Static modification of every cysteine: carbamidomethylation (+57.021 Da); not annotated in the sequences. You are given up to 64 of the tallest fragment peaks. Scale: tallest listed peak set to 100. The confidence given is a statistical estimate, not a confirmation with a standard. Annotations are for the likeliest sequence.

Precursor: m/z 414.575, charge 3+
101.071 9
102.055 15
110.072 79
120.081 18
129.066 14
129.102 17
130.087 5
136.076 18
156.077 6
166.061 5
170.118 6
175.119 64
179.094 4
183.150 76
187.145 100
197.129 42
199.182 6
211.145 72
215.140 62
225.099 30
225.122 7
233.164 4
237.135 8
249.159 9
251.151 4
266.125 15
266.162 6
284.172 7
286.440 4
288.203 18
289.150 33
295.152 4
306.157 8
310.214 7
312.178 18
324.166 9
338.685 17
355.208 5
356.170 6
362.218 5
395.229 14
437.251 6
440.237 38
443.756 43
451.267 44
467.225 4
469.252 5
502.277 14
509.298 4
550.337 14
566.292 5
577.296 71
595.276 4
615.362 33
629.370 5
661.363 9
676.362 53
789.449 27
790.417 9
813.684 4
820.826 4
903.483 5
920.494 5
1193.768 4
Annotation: {"Q immonium": 101.071, "a1": 102.055, "H immonium": 110.072, "y1": 175.119, "internal LP-CO": 183.150, "internal LP": 211.145, "a2": 215.140, "b2-H2O": 225.122, "internal VH": 237.135, "internal HQ": 266.125, "y4++": 289.150, "y2-NH3": 295.152, "internal PLV": 310.214, "y2": 312.178, "y5++": 338.685, "y6++": 395.229, "y3": 440.237, "y7++": 443.756, "y4": 577.296, "y5": 676.362, "y6": 789.449}
Best candidate: EILPLVHQHR
Reliability: firm, 99%
Modified residues: none
Bond coverage: 7 of 9
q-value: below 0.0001
Protein match: Acetyl-CoA carboxylase (NCU08535, Q7SBL5)
Species: Neurospora crassa
Precursor neutral mass: 1240.703 Da
Order taken from the database: E1-L3

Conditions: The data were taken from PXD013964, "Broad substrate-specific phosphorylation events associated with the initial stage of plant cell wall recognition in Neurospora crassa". The sample comes from Neurospora crassa. Digest: trypsin. Instrument of acquisition: Q Exactive.